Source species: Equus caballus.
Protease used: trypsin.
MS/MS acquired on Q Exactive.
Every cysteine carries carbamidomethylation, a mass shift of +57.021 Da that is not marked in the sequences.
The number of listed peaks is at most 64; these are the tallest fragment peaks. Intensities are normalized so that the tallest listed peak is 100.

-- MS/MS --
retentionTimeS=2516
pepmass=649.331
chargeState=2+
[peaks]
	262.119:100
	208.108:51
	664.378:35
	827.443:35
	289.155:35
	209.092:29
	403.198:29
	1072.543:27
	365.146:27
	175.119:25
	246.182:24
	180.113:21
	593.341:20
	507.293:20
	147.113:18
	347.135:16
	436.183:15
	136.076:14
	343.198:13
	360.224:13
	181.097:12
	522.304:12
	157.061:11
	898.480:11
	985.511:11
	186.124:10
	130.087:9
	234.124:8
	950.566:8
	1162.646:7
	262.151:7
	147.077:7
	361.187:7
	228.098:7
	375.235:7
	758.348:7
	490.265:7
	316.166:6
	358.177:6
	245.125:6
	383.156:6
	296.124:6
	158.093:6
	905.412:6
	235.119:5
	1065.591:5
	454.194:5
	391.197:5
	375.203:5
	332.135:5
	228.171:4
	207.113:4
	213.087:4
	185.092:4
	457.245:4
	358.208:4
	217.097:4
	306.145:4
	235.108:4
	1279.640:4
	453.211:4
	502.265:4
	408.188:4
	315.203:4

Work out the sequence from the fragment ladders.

Precursor (2+) at m/z 649.331: neutral mass 1296.647 Da.

Series: y; read from: C-terminus; start: water plus a proton (19.018):
y1 175.119: +156.101 = R
y2 262.151: +87.032 = S
y3 375.235: +113.084 = L/I
y4 522.304: +147.069 = F
y5 593.341: +71.037 = A
y6 664.378: +71.037 = A
y7 827.443: +163.065 = Y
y8 898.480: +71.037 = A
y9 985.511: +87.031 = S
y10 1072.543: +87.032 = S
Going from the last y ion to the whole peptide (MH+): 225.11 = a gap consistent with P + Q

Putting the steps together: [gap 225.11]SSAYAAFLSR. This is not a full sequence. Mass does not tell L from I, so L stands for either.

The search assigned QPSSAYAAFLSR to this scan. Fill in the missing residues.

225.11: QP, 225.111 by calculation
Whole peptide: calculated 1296.646 Da, measured 1296.647.

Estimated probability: 0.99
Annotated peaks: 208.108 -> b2-H2O | 664.378 -> y6 | 827.443 -> y7 | 209.092 -> b2-NH3 | 1072.543 -> y10 | 175.119 -> y1 | 593.341 -> y5 | 136.076 -> immonium Y | 522.304 -> y4 | 898.480 -> y8 | 985.511 -> y9 | 262.151 -> y2 | 375.235 -> y3 | 758.348 -> b8-H2O | 245.125 -> y2-NH3 | 383.156 -> b4-NH3 | 296.124 -> b3-NH3 | 158.093 -> y1-NH3 | 905.412 -> b9-H2O | 454.194 -> b5-NH3 | 358.208 -> y3-NH3 | 306.145 -> int(AYA) | 453.211 -> b5-H2O